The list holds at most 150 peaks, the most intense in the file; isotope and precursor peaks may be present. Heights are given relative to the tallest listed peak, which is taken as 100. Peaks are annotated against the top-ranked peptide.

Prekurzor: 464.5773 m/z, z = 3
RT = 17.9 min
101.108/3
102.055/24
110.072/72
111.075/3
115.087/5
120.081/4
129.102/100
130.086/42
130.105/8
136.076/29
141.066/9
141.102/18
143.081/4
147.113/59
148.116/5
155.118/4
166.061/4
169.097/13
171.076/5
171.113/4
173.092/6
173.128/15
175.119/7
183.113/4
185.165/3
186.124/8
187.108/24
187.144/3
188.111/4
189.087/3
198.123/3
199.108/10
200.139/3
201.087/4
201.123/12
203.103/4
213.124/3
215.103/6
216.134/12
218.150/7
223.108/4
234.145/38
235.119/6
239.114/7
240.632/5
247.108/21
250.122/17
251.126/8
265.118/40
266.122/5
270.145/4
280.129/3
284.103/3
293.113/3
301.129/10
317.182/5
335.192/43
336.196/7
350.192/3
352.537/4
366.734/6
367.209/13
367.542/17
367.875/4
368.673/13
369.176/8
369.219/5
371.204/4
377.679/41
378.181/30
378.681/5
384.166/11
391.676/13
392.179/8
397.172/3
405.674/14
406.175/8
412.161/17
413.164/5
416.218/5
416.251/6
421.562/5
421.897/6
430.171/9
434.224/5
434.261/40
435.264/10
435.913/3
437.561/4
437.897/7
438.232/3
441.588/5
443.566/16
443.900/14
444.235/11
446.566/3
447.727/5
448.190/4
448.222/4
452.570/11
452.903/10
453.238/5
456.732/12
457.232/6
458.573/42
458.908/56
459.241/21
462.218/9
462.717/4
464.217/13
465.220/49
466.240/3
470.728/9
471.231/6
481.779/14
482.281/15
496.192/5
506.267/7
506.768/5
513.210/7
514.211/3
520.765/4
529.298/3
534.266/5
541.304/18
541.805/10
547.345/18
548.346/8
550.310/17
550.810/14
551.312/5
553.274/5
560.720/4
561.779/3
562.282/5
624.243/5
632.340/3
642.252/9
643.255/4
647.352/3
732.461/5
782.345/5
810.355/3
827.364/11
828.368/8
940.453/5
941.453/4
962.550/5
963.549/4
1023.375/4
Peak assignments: 147.113: y1; 234.145: y2; 335.192: y3; 434.261: y4; 547.345: y5; 732.461: y6; 366.734: y6(2+); 962.550: y8; 481.779: y8(2+); 550.310: y9(2+); 367.209: y9(3+); 421.562: y10(3+); 293.113: b2; 430.171: b3; 129.102: y1-18; 130.086: y1-17; 216.134: y2-18; 317.182: y3-18; 416.251: y4-18; 541.304: y9-18(2+); 412.161: b3-18; 513.210: b4-18; 642.252: b5-18; 827.364: b6-18; 940.453: b7-18; 470.728: b7-18(2+); 102.055: a1; 265.118: a2; 458.573: prec-18(3+); 171.076: internal TS-18; 173.128: internal VT-28; 183.113: internal VT-18; 189.087: internal TS; 201.123: internal VT; 239.114: internal HT; 301.129: internal YH; 529.298: internal TEK(cam)L; 553.274: internal HTEK(cam); 101.108: imm K; 110.072: imm H; 136.076: imm Y; 111.075: imm H+i; 130.105: y1-18+i; 148.116: y1+i; 266.122: a2+i; 336.196: y3+i; 367.542: y9(3+)+i; 367.875: y9(3+)+2i; 413.164: b3-18+i; 421.897: y10(3+)+i; 435.264: y4+i; 458.908: prec-18(3+)+i; 459.241: prec-18(3+)+2i; 471.231: b7-18(2+)+i; 482.281: y8(2+)+i; 514.211: b4-18+i; 541.805: y9-18(2+)+i; 548.346: y5+i; 550.810: y9(2+)+i; 551.312: y9(2+)+2i; 643.255: b5-18+i; 828.368: b6-18+i; 941.453: b7-18+i; 963.549: y8+i
Likeliest peptide: EYHTEK(cam)LVTSK (0.90)
Chemical formula: C61H98N16O21
Matched intensity: 60%
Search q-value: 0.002
From protein: Fibrinogen alpha chain (FGA, P02671)
Protein positions: 427-437
Observed mass: 1390.710 Da
Stretches of unproven order: T4-E5

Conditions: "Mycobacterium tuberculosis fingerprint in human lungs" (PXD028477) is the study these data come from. Organisms in this study: Homo sapiens and Mycobacterium tuberculosis H37Rv. The sample: material: exhaled breath condensate; extract: total protein, trypsin digest. Cleavage enzyme: trypsin. Note that the instrument was Q Exactive HF-X.